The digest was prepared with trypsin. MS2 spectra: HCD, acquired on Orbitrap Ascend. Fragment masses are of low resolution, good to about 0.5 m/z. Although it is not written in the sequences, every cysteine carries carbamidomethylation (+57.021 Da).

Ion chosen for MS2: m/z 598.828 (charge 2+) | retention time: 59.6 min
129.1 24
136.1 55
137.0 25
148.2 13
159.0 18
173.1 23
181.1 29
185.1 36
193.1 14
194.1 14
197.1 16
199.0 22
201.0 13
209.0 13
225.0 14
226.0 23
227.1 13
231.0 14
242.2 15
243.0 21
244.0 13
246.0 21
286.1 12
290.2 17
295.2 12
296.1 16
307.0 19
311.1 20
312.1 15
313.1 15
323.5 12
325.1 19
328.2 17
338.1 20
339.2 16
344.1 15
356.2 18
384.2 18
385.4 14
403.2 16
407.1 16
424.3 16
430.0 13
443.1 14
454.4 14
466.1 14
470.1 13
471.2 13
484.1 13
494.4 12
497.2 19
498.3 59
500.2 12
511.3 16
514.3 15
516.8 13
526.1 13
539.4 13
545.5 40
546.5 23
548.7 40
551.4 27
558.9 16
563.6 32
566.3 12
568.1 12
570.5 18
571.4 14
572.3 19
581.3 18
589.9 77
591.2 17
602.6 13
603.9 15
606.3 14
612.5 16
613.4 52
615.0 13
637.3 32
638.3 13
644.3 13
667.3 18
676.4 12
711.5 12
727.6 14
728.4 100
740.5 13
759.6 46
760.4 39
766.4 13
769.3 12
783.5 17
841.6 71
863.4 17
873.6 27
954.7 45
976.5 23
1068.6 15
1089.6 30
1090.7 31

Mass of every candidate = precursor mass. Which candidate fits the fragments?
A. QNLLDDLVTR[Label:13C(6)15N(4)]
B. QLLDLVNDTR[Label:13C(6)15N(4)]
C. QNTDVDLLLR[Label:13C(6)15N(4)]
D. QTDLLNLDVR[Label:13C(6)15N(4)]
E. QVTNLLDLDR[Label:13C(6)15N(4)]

Answer A: QNLLDDLVTR[Label:13C(6)15N(4)]. b and y ions matched: 12 for A, 6 for B, 5 for C, 4 for D and 3 for E.

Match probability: 99%
What each peak is: y1 185.1; y2 286.1; a3 328.2; b3-H2O 338.1; b3 356.2; y3 385.4; y4 498.3; b5-H2O 566.3; precursor-H2O^2+ 589.9; y5 613.4; y6 728.4; y7 841.6; y8 954.7; y9 1068.6